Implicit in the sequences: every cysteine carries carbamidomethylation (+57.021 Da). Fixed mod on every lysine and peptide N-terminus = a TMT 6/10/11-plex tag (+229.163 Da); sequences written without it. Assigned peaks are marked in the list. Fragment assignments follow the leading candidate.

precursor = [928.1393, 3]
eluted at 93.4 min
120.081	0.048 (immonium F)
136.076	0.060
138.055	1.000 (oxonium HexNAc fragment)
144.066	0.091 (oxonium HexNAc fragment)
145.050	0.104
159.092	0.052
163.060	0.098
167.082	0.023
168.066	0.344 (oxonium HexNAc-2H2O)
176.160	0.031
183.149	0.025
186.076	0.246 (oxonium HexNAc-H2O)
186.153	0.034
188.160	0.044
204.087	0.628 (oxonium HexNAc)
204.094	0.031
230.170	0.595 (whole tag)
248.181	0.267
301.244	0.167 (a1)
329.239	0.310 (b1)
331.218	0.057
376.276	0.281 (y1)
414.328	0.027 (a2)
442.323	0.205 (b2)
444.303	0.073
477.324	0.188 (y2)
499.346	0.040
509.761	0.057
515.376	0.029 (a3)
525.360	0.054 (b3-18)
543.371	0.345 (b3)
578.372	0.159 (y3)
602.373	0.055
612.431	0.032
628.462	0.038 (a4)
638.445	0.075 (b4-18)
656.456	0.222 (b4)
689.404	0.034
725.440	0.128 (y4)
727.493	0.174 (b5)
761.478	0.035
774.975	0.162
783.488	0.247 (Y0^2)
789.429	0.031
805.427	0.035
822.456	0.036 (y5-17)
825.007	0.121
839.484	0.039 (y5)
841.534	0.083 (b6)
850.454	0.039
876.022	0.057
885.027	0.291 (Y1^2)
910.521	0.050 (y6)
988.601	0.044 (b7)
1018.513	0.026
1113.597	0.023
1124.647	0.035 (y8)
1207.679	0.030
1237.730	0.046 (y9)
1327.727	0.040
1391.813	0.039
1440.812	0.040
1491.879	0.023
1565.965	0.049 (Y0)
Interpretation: VLTLAN(HexNAc2Hex5)FTTK
Reliability: strong, 90%
PTMs: an N-glycan of composition HexNAc2Hex5 on N6 | Formula: C113[13C]8H202N16[15N]2O54 | Theoretical neutral mass: 2781.3823 Da | Error: +4.9 ppm | Cleavages seen: 9 of 9 | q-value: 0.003 | Protein: Thy-1 membrane glycoprotein (Thy1, P01831) | Location: 89-98 | Protein's organism: Mus musculus | Stretches of unproven order: none

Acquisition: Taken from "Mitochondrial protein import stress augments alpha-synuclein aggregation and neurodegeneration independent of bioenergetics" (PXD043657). Sample species: Mus musculus. Sample conditions: material: spinal cord, Triton X-100 insoluble fraction; extract: 0.5% Triton X-100 insoluble fraction. Proteins were cut into peptides with trypsin. Spectra from Orbitrap Fusion Lumos.